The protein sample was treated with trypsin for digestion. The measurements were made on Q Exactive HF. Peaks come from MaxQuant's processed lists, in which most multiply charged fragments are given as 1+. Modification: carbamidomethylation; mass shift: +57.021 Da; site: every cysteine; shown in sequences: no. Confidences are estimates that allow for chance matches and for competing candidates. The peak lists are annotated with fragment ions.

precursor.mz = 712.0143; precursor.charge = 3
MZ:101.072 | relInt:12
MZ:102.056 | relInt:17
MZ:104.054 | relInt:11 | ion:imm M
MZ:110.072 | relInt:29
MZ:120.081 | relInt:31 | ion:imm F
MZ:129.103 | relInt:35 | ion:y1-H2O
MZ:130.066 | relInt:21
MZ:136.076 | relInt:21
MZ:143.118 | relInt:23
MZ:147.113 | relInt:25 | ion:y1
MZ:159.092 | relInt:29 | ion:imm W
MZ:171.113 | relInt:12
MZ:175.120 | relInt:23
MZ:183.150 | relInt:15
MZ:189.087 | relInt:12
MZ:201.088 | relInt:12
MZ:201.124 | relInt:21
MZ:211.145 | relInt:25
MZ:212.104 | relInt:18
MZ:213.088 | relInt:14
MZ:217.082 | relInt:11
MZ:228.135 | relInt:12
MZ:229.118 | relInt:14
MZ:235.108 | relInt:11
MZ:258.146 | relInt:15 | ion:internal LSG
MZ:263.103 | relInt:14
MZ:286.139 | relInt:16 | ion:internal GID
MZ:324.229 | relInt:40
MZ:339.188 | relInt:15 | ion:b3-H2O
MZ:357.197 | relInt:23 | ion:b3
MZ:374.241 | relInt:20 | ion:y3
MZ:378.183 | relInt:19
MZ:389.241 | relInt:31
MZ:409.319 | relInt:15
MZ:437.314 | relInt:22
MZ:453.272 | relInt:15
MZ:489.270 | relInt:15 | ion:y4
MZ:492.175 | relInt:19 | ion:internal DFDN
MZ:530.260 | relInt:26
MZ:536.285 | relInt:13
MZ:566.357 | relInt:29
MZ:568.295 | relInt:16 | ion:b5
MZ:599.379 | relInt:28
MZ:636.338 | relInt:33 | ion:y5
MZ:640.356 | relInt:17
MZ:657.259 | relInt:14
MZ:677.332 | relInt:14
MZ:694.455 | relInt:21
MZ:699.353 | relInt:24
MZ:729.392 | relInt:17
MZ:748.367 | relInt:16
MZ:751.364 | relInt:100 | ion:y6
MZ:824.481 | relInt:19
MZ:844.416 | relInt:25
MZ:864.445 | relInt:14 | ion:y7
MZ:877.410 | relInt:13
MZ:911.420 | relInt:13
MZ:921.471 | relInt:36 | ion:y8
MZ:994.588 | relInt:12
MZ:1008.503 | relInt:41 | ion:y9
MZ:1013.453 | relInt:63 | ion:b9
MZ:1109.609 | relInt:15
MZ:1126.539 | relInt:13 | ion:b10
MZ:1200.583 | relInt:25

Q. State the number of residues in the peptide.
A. A total of 19 residues.

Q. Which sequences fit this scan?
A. KPMPNWGSDLSGIDFDNIK
Estimated confidence: secure

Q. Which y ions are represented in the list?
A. y1, y3, y4, y5, y6, y7, y8 and y9.

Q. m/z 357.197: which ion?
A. Assignment for m/z 357.197: b3, i.e. the first 3 residues (KPM), charge 1+.

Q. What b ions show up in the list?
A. b3, b5, b9 and b10.

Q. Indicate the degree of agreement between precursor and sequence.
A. m/z (calc) = 712.0140; error = +0.5 ppm.